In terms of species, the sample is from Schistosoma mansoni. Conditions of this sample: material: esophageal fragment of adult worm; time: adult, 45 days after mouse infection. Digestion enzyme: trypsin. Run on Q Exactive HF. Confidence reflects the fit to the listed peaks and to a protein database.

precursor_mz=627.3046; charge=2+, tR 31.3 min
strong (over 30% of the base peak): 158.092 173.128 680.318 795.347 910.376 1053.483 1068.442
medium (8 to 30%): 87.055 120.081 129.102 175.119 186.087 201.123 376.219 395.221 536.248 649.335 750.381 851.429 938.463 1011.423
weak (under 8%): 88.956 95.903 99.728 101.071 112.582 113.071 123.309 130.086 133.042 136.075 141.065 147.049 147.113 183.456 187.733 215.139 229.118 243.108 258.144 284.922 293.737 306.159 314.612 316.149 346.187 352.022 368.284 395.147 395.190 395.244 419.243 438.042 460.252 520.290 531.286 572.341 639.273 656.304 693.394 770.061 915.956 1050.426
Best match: SLDSTTLC[Carbamidomethyl]TQK
Match probability: 99%
Theoretical neutral mass: 1252.5969 Da
Precursor error: -1.8 ppm
Intensity explained: 39%
Bond coverage: 8 of 10
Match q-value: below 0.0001
Neutral mass: 1252.595 Da
Annotation: 101.071: imm. Q; 129.102: y1-H2O; 130.086: y1-NH3; 133.042: imm. C(cam); 147.113: y1; 173.128: a2; 201.123: b2; 258.144: y2-NH3; 316.149: b3; 376.219: y3; 536.248: y4; 649.335: y5; 750.381: y6; 851.429: y7; 938.463: y8; 1053.483: y9